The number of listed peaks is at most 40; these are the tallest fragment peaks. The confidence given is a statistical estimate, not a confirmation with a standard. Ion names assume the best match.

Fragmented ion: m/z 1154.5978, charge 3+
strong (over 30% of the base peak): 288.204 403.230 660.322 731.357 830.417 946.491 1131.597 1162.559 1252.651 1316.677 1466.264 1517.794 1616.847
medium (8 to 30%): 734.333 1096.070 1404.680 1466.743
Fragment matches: 288.204 = y2; 403.230 = y3; 660.322 = b6; 731.357 = b7; 734.333 = y6; 830.417 = b8; 946.491 = y8; 1096.070 = y19^2; 1131.597 = y20^2; 1162.559 = y10; 1316.677 = y23^2; 1404.680 = y12; 1466.264 = y26^2; 1517.794 = y13; 1616.847 = y14
Sequence: LSDSKEAVEQIAFADQIVLNKTDLVSEDDLR (confidence 0.90)
Mods: none; Mass error: +4.1 ppm; Share of listed intensity explained: 91%; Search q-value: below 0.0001; Protein match: Low-affinity zinc transport protein (CCNA_00323, A0A0H3C3B1); Location: 142-172

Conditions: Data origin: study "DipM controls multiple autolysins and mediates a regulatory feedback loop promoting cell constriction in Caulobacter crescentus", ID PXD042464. The sample is from Caulobacter vibrioides. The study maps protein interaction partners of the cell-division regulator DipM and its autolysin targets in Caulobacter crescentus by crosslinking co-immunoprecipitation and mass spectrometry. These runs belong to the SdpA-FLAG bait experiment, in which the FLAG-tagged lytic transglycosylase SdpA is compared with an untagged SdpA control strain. Sample conditions: strain: NA1000 derivative; material: cells; extract: anti-FLAG co-immunoprecipitation after formaldehyde crosslinking. Proteins were proteolysed with trypsin. Instrument and fragmentation method: Q Exactive Plus, HCD.